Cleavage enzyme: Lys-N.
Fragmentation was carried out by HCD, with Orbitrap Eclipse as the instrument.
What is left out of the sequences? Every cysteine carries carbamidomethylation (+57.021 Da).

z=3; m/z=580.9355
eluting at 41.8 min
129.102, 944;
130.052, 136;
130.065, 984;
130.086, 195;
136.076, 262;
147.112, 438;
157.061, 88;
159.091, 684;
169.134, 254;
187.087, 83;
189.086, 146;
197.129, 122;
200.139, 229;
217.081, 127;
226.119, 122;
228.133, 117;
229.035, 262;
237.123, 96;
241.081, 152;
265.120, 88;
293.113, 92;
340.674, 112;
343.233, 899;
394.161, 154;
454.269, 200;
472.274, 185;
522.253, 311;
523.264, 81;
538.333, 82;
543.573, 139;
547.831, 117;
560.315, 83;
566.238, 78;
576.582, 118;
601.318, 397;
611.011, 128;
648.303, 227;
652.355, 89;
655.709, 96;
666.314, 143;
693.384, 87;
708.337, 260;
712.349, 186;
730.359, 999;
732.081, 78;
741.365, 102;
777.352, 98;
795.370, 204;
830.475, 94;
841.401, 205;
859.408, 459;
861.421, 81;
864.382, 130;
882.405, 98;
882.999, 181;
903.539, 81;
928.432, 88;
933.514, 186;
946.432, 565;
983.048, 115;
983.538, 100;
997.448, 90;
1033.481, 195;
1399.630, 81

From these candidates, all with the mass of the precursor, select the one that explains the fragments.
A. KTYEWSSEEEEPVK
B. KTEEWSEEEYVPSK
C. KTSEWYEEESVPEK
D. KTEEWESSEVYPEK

Choice A, KTYEWSSEEEEPVK. Matching the b and y ions to the spectrum gives 12 for A, 1 for B, 5 for C and 1 for D.

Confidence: very strong, 99%
What each peak is:
147.112  y1+
343.233  y3+
472.274  y4+
601.318  y5+
730.359  y6+
859.408  y7+
946.432  y8+
1033.481  y9+
522.253  b4+
708.337  b5+
795.370  b6+
882.405  b7+
129.102  y1-H2O+
130.086  y1-NH3+
454.269  y4-H2O+
712.349  y6-H2O+
841.401  y7-H2O+
928.432  y8-H2O+
777.352  b6-H2O+
864.382  b7-H2O+
169.134  int(PV-CO)
189.086  int(SE-CO)
197.129  int(PV)
217.081  int(SE)
237.123  int(TY-CO)
265.120  int(TY)
293.113  int(YE)
394.161  int(TYE)
136.076  Y immonium
159.091  W immonium